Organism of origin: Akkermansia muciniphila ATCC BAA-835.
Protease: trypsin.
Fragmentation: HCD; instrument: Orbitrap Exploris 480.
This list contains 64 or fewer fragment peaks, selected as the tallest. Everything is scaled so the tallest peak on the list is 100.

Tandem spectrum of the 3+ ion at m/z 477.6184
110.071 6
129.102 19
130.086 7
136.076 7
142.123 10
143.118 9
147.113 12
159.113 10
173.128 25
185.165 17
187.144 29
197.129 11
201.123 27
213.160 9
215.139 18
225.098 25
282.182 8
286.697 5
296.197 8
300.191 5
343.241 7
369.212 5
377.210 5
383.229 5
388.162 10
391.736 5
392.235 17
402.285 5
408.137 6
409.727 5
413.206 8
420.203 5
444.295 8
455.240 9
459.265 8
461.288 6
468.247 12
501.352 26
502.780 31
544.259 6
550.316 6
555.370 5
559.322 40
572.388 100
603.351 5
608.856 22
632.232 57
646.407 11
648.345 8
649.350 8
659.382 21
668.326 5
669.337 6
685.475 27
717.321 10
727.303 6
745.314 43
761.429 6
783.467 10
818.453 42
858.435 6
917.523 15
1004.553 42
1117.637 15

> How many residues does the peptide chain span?
It contains 13 residues.

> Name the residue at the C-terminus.
The residue is lysine (K).

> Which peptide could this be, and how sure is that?
ITVLSVGDGKWKK, 99%

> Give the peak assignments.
[(1004.553, "y9+"), (818.453, "y7+"), (559.322, "y10++"), (502.780, "y9++"), (187.144, "a2+"), (608.856, "y11++"), (659.382, "y12++"), (129.102, "y1-H2O+"), (215.139, "b2+"), (1117.637, "y10+"), (917.523, "y8+"), (147.113, "y1+"), (646.407, "y5+"), (197.129, "b2-H2O+"), (296.197, "b3-H2O+"), (282.182, "int VLS-H2O"), (459.265, "y8++"), (130.086, "y1-NH3+"), (761.429, "y6+"), (550.316, "y10-H2O++"), (461.288, "y3+"), (409.727, "y7++"), (300.191, "int VLS")]
Probable co-eluting peptide: SHYEDIIAVRVK/3 at m/z 477.27, with b2+ 225.098, b3+ 388.162, y3+ 402.285, y4+ 501.352, y5+ 572.388, b5+ 632.232, y6+ 685.475, b6+ 745.314